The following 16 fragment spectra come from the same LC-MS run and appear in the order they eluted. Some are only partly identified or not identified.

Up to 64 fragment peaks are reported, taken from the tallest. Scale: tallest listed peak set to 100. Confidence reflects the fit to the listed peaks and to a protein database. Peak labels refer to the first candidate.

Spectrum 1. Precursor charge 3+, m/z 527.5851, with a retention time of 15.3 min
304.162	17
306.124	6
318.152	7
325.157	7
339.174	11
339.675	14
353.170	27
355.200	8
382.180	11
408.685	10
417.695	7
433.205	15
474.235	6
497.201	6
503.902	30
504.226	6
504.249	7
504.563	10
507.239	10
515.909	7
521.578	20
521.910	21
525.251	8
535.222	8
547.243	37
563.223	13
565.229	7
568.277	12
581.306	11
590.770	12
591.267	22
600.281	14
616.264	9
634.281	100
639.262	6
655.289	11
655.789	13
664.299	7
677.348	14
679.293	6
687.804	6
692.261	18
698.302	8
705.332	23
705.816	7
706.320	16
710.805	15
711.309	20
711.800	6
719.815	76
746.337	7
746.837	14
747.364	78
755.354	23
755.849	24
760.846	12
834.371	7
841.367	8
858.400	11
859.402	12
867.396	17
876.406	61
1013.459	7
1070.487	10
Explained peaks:
- 304.162: y2
- 433.205: y3
- 547.243: y4
- 634.281: y5
- 747.364: y6
- 876.406: y7
- 1013.459: y8
- 507.239: y8^2
- 1070.487: y9
- 664.299: y11^2
- 705.816: y12^2
- 755.354: y13^2
- 503.902: y13^3
- 568.277: b6
- 705.332: b7
- 353.170: b7^2
- 834.371: b8
- 417.695: b8^2
- 474.235: b9^2
- 616.264: y5-H2O
- 858.400: y7-H2O
- 590.770: y10-H2O^2
- 591.267: y10-NH3^2
- 655.289: y11-H2O^2
- 655.789: y11-NH3^2
- 746.337: y13-H2O^2
- 746.837: y13-NH3^2
- 408.685: b8-H2O^2
- 521.578: prec-H2O^3
- 521.910: prec-NH3^3
- 755.849: y13^2 isotope
- 859.402: y7-H2O isotope
Candidates:
1. AVT(-h2o)EQGHELSNEER - likely, 65%
2. AVTE(-h2o)QGHELSNEER - long shot, 15%
3. another sequence or form - long shot, 20%
Precursor neutral mass: 1579.733 Da

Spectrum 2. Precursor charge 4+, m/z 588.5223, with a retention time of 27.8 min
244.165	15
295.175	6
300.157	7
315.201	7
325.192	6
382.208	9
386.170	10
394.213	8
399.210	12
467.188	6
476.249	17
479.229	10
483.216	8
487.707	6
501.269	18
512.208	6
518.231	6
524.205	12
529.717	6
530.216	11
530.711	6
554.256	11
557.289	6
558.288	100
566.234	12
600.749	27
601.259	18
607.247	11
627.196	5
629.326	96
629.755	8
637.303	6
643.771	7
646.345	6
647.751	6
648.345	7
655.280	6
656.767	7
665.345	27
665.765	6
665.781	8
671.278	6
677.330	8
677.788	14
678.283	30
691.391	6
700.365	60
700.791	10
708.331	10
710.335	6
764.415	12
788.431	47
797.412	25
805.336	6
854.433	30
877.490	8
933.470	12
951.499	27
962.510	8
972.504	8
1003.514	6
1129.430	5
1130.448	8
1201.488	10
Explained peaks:
- 244.165: y2
- 315.201: y3
- 501.269: y5
- 558.288: y6
- 629.326: y7
- 700.365: y8
- 797.412: y9
- 399.210: y9^2
- 854.433: y10
- 951.499: y11
- 476.249: y11^2
- 1130.448: b10
- 629.755: b11^2
- 700.791: b13^2
- 933.470: y11-H2O
- 656.767: b12-NH3^2
- 386.170: internal-QEQ
Candidates:
1. AEPPKAPEQEQAAPGPAAGGEAPK and an iron(III) ion in place of three protons (+52.911 Da), position not fixed by the fragments - toss-up, 40%
2. another sequence or form - toss-up, 60%
Precursor neutral mass: 2350.060 Da

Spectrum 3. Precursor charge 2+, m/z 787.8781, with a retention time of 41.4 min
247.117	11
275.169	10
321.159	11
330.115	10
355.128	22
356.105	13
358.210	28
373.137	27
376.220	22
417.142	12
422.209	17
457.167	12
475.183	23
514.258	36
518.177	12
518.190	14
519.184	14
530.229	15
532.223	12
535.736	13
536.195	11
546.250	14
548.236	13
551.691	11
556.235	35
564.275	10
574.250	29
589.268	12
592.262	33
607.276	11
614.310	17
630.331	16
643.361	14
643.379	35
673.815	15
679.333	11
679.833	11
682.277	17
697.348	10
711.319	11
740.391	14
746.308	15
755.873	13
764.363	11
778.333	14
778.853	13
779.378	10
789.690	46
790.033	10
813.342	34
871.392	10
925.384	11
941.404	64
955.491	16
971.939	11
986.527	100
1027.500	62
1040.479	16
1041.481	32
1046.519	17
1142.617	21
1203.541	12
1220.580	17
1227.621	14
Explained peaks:
- 275.169: y3
- 376.220: y4
- 643.379: y7
- 740.391: y8
- 1027.500: y11
- 514.258: y11^2
- 1227.621: y13
- 614.310: y13^2
- 548.236: b5
- 358.210: y4-H2O
- 330.115: b3-H2O
- 417.142: b4-H2O
- 530.229: b5-H2O
- 746.308: b7-H2O
- 778.853: prec-H2O^2
Candidates:
1. MSESLDTAD(-h2o)PAVTGAK - long shot, 35%
2. another sequence or form - likely, 65%
Precursor neutral mass: 1573.742 Da

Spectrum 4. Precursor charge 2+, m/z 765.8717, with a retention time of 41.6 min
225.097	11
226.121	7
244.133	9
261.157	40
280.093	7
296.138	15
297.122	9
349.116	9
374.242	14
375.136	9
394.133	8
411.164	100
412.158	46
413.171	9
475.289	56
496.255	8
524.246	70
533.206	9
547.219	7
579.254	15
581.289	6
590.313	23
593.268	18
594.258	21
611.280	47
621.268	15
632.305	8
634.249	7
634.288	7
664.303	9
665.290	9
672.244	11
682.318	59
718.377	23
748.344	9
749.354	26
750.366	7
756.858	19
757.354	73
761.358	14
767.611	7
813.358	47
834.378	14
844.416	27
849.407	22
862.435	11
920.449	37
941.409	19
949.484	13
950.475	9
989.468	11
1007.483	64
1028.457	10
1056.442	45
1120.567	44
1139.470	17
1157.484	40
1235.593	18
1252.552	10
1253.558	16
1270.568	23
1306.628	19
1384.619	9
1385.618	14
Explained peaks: no ion series assigned
Candidates: no peptide assigned
Precursor neutral mass: 1529.729 Da

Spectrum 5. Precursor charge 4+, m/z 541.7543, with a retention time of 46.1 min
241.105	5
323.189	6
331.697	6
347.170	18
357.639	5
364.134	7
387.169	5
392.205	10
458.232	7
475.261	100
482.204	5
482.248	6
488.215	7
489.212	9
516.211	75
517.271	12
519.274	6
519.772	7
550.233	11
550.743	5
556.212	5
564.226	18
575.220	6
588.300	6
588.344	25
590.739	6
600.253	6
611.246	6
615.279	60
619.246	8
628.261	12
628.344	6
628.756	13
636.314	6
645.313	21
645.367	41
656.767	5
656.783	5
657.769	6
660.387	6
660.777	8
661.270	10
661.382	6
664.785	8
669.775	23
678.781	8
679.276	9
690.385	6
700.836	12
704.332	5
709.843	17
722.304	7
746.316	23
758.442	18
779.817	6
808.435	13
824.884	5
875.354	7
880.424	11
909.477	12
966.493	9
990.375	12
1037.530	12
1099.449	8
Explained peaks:
- 475.261: y4
- 588.344: y5
- 645.367: y6
- 323.189: y6^2
- 808.435: y7
- 909.477: y8
- 966.493: y9
- 1037.530: y10
- 519.274: y10^2
- 392.205: y11^3
- 645.313: y12^2
- 700.836: y13^2
- 880.424: y16^2
- 875.354: b7
- 990.375: b8
- 564.226: b9^2
- 628.261: b11^2
- 678.781: b12^2
- 458.232: y4-NH3
- 628.344: y6-NH3
- 636.314: y12-H2O^2
- 387.169: b3-H2O
- 516.211: b4-H2O
- 615.279: b5-H2O
- 746.316: b6-H2O
- 590.739: b10-H2O^2
- 619.246: b11-H2O^2
- 669.775: b12-H2O^2
- 779.817: b14-H2O^2
- 519.772: y10^2 isotope
- 679.276: b12^2 isotope
Candidates:
1. QEFEVME(-h2o)DHAGTYGLGDRK - long shot, 35%
2. QE(-h2o)FEVMEDHAGTYGLGDRK - long shot, 20%
3. QEFE(-h2o)VMEDHAGTYGLGDRK - long shot, 20%
4. QEFEVMED(-h2o)HAGTYGLGDRK - long shot, 10%
Taxon: Homo sapiens | Precursor neutral mass: 2162.988 Da

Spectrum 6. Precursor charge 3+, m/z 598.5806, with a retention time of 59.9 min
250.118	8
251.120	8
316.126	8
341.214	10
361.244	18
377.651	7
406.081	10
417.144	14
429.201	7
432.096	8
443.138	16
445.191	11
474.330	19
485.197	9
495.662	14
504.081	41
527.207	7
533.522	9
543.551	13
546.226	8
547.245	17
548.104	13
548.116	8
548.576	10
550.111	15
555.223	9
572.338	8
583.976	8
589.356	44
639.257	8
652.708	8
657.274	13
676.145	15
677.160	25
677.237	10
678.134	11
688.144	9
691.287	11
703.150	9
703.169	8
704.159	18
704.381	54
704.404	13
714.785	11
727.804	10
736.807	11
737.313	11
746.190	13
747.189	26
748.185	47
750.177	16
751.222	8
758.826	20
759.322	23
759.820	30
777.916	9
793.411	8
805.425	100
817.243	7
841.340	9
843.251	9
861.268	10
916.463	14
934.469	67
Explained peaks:
- 361.244: y3
- 474.330: y4
- 589.356: y5
- 704.381: y6
- 805.425: y7
- 934.469: y8
- 758.826: y13^2
- 676.145: b5
- 747.189: b6
- 572.338: y5-NH3
- 916.463: y8-H2O
- 843.251: b7-NH3
- 250.118: a2
- 445.191: internal-TDDL
- 759.322: y13^2 isotope
- 759.820: y13^2 2nd isotope
Candidates:
1. NYTDEAIETDDLTIK plus an iron(III) ion in place of three protons (+52.911 Da), site not determined - very likely, 90%
Taxon: Homo sapiens | Precursor neutral mass: 1792.720 Da

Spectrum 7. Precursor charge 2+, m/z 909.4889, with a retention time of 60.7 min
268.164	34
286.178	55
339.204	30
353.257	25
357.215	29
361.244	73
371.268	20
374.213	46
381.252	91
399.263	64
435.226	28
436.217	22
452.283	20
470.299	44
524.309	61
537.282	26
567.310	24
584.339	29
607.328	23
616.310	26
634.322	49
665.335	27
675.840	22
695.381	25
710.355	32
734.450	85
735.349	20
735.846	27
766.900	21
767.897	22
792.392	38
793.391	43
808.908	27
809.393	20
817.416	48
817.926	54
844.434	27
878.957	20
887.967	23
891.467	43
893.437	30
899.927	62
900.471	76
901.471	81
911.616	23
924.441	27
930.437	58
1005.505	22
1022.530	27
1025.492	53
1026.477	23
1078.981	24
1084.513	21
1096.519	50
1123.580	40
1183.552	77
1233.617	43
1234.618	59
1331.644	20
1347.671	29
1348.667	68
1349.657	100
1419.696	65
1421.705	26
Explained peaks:
- 361.244: y3
- 524.309: y4
- 734.450: y6
- 1022.530: y8
- 1123.580: y9
- 1234.618: y10
- 1348.667: y11
- 1419.696: y12
- 710.355: y12^2
- 766.900: y13^2
- 817.416: y14^2
- 286.178: b3
- 399.263: b4
- 470.299: b5
- 584.339: b6
- 695.381: b7
- 1084.513: b10
- 891.467: y7-NH3
- 1005.505: y8-NH3
- 1331.644: y11-NH3
- 808.908: y14-NH3^2
- 268.164: b3-H2O
- 381.252: b4-H2O
- 452.283: b5-H2O
- 567.310: b6-NH3
- 893.437: b9-NH3
- 371.268: a4
- 900.471: prec-H2O^2
Candidates:
1. AITIANQ(-nh3)TNC(pam)PLYITK - toss-up, 60%
2. AITIAN(-nh3)QTNC(pam)PLYITK - long shot, 10%
3. another sequence or form - long shot, 30%
Precursor neutral mass: 1816.963 Da

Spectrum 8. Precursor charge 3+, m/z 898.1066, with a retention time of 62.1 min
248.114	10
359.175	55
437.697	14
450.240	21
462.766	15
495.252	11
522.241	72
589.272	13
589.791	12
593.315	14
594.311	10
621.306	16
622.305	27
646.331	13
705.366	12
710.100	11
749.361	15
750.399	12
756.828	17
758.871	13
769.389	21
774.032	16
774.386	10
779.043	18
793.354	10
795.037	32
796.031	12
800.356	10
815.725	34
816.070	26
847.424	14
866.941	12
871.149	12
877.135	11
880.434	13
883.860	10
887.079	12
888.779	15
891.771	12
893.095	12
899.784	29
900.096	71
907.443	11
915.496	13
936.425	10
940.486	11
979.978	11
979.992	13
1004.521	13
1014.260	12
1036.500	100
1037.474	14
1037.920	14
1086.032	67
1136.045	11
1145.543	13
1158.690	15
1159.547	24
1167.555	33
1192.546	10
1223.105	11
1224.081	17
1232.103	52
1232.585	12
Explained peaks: no ion series assigned
Candidates: no reliable match
Precursor neutral mass: 2691.298 Da

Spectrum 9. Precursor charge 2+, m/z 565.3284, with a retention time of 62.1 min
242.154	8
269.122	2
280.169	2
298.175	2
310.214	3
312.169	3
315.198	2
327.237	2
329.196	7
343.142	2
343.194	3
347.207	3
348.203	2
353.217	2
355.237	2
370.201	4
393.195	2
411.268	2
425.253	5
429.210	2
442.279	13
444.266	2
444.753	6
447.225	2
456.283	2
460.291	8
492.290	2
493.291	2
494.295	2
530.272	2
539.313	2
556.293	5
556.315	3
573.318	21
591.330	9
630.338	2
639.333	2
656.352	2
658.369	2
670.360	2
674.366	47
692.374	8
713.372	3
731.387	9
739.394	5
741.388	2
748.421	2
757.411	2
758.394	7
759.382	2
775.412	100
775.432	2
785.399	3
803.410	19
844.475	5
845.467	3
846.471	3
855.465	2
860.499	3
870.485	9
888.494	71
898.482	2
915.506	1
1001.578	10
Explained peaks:
- 329.196: y3
- 442.279: y4
- 573.318: y5
- 674.366: y6
- 775.412: y7
- 888.494: y8
- 444.753: y8^2
- 1001.578: y9
- 242.154: b3
- 355.237: b4
- 456.283: b5
- 312.169: y3-NH3
- 425.253: y4-NH3
- 556.293: y5-NH3
- 656.352: y6-H2O
- 757.411: y7-H2O
- 758.394: y7-NH3
- 870.485: y8-H2O
- 492.290: y9-H2O^2
- 539.313: b6-H2O
- 670.360: b7-H2O
- 327.237: a4
- 556.315: prec-H2O^2
- 447.225: internal-LTTM
Candidates:
1. GAILTTMLAT(-h2o)R - very likely, 85%
2. another sequence or form - long shot, 15%
Monoisotopic mass: 1128.6325 Da | Precursor neutral mass: 1128.642 Da

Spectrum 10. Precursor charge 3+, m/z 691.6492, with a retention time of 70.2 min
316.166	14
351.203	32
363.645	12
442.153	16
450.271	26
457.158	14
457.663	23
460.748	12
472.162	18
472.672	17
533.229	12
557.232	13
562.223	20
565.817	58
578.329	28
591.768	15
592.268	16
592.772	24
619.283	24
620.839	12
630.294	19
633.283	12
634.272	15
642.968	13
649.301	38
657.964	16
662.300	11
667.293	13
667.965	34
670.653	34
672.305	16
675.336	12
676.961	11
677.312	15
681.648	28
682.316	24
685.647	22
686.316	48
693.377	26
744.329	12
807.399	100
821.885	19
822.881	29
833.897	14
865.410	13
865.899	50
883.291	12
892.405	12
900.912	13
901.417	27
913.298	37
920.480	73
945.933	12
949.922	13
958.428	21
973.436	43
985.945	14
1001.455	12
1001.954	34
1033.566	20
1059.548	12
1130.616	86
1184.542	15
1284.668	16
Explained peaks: no ion series assigned
Candidates: unknown
Precursor neutral mass: 2071.926 Da

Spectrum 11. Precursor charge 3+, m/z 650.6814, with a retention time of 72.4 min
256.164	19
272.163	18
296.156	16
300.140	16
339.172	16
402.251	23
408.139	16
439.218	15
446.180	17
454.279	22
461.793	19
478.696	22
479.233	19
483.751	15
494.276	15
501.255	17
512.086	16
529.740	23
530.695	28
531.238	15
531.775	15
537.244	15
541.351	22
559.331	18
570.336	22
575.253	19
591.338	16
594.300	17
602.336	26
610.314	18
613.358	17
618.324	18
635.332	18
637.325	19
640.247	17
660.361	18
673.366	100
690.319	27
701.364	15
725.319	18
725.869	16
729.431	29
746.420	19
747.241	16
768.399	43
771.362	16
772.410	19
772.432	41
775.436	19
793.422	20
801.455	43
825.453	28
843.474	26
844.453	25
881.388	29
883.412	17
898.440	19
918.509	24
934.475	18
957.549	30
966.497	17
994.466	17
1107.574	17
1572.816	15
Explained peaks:
- 402.251: y3
- 673.366: y6
- 772.432: y7
- 843.474: y8
- 881.388: b9
- 994.466: b10
- 1107.574: b11
Candidates:
1. C(pam)GGLHVGDAILAVN(deam)GVNLR - likely, 70%
2. C(pam)GGLHVGDAILAVNGVN(deam)LR - long shot, 15%
3. another sequence or form - long shot, 15%
Precursor neutral mass: 1949.022 Da

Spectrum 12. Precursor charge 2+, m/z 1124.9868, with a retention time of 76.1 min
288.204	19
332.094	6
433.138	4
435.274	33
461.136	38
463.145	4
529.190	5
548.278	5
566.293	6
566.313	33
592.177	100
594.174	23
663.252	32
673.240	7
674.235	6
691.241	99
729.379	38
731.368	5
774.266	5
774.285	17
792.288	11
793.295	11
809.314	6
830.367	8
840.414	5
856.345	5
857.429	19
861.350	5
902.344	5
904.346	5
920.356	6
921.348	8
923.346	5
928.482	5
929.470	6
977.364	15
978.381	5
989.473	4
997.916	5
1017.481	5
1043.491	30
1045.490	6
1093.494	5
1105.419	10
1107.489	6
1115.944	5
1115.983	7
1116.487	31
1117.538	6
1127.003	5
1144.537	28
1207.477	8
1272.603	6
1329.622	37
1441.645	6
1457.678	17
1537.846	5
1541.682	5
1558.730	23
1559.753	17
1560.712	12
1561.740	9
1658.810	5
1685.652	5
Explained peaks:
- 288.204: y2
- 435.274: y3
- 566.313: y4
- 729.379: y5
- 857.429: y6
- 928.482: y7
- 1043.491: y8
- 1144.537: y9
- 1272.603: y10
- 1329.622: y11
- 1457.678: y12
- 1558.730: y13
- 332.094: b3
- 461.136: b4
- 592.177: b5
- 691.241: b6
- 792.288: b7
- 920.356: b8
- 977.364: b9
- 1105.419: b10
- 840.414: y6-NH3
- 1541.682: y13-NH3
- 673.240: b6-H2O
- 774.285: b7-H2O
- 902.344: b8-H2O
- 433.138: a4
- 1115.983: prec-H2O^2
- 1116.487: prec-NH3^2
Candidates:
1. (fo)-DMGEMVTQGQTDAQYMFLR - very likely, 90%
Monoisotopic mass: 2247.9599 Da | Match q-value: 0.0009 | Taxon: Homo sapiens | Precursor neutral mass: 2247.959 Da

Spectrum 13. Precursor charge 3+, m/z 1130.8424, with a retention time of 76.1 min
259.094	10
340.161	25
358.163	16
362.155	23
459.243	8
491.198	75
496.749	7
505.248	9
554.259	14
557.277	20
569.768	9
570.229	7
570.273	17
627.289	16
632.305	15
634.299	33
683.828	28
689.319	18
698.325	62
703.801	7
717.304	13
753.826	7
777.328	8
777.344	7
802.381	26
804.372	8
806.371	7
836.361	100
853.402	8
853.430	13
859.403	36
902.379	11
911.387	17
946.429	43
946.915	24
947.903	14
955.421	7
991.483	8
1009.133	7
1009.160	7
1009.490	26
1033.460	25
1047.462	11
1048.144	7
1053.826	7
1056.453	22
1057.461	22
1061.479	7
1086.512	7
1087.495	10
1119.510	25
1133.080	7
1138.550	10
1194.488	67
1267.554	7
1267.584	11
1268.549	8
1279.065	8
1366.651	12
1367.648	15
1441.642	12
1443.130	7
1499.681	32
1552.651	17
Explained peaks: no ion series assigned
Candidates: unidentified
Precursor neutral mass: 3389.505 Da

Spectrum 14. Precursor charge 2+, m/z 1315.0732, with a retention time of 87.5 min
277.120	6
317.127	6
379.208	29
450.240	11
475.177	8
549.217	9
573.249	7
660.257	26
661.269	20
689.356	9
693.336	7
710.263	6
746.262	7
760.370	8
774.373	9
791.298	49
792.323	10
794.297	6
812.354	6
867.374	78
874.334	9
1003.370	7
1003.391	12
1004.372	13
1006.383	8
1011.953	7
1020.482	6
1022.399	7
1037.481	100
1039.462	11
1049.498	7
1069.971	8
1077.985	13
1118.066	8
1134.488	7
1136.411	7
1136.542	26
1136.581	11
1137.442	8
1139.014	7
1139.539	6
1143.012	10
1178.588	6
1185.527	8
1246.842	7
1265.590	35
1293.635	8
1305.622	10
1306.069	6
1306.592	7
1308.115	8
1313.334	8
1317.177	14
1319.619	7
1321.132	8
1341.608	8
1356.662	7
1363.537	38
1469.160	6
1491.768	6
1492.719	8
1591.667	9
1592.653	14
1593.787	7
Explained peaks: no ion series assigned
Candidates: no confident match
Precursor neutral mass: 2628.132 Da

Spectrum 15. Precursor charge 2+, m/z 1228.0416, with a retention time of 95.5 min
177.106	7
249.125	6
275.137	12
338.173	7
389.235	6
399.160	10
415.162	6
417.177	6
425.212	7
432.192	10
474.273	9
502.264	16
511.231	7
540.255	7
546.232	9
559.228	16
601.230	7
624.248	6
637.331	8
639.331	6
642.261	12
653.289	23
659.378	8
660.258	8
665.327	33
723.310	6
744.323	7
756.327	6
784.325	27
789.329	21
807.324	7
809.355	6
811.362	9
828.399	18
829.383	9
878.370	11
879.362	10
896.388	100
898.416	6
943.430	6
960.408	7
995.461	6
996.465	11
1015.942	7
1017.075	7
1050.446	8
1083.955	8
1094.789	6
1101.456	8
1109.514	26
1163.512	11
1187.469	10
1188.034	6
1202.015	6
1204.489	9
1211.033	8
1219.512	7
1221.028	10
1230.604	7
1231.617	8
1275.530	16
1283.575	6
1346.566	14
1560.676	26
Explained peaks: no ion series assigned
Candidates: not identified
Precursor neutral mass: 2454.069 Da

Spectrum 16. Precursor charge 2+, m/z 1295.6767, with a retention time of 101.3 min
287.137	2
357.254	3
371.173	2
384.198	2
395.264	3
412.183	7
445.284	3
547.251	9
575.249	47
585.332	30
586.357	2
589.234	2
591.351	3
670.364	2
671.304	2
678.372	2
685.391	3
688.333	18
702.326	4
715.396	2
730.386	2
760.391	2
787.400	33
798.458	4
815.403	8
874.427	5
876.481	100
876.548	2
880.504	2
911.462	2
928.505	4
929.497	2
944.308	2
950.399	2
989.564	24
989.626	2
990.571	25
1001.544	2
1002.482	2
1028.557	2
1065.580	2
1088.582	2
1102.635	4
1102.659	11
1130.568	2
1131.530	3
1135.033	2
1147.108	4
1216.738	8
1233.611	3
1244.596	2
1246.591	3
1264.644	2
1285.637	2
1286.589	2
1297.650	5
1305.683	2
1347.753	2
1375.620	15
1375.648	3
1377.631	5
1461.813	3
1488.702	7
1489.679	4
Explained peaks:
- 357.254: y3
- 591.351: y5
- 678.372: y6
- 876.481: y8
- 989.564: y9
- 1102.659: y10
- 1147.108: y20^2
- 412.183: b4
- 575.249: b5
- 688.333: b6
- 787.400: b7
- 874.427: b8
- 1002.482: b9
- 1130.568: b10
- 1244.596: b11
- 1375.620: b12
- 1488.702: b13
- 671.304: b6-NH3
- 547.251: a5
- 990.571: y9 isotope
Candidates:
1. (pyro)-ESVNYLVSQQNMLLIPTSFSPLK - likely, 75%
2. another sequence or form - long shot, 25%
Precursor neutral mass: 2589.339 Da

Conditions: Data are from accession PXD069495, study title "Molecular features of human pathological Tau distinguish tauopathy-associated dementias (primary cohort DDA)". The analysed material came from Homo sapiens. The sample: material: cerebral cortex; clinical group: chronic traumatic encephalopathy; extract: sarkosyl-insoluble fraction. For digestion, trypsin was used. The peptides were measured on timsTOF Pro.